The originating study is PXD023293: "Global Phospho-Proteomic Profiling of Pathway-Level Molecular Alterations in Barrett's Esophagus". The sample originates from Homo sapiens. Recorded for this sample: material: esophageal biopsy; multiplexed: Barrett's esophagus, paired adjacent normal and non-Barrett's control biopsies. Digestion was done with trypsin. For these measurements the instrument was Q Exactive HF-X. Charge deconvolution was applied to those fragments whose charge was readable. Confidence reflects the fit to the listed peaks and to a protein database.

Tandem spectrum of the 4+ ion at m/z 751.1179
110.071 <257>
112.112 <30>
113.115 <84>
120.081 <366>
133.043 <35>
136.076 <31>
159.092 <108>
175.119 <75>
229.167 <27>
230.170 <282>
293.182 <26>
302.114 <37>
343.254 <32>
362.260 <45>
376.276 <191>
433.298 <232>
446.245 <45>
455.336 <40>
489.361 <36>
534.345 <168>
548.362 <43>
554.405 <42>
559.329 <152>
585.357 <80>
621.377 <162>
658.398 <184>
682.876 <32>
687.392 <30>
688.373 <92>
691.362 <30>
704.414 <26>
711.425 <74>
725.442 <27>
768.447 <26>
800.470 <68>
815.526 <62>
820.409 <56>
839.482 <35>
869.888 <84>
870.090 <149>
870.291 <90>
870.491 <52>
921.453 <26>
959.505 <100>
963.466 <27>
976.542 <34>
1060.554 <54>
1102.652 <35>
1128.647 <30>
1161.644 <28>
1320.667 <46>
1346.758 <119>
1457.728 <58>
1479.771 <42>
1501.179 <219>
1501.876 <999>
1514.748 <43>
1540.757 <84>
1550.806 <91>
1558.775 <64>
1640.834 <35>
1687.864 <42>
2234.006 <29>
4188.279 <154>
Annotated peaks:
376.276	y1 +K(tmt)
433.298	y2 +G
534.345	y3 +T
621.377	y4 +S
768.447	y5 +F
446.245	b2 +(tmt)-DT
559.329	b3 +L
658.398	b4 +V
959.505	b6 +WD
1060.554	b7 +T
1320.667	b9 +PY
1457.728	b10 +H
1558.775	b11 +T
2234.006	b16
1540.757	b11-18
110.071	Imm-H
120.081	Imm-F
133.043	Imm-C(cam)
136.076	Imm-Y
159.092	Imm-W
230.170	tag ion
Ranking: {"(tmt)-DTLVWDTPYHTVWDC(cam)DFSTGK(tmt)": "99%"}
Mods: a TMT 6/10/11-plex tag on the N-terminus, carbamidomethylation on C15 and a TMT 6/10/11-plex tag on K21
Calculated monoisotopic mass: 3000.4370 Da
Precursor mass error: +1.8 ppm
Bonds covered: 13 of 20
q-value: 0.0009
Organism: Homo sapiens
Precursor neutral mass: 3000.442 Da
Residues the ladder does not order: D1-T2, W5-D6, P8-Y9, V12-D16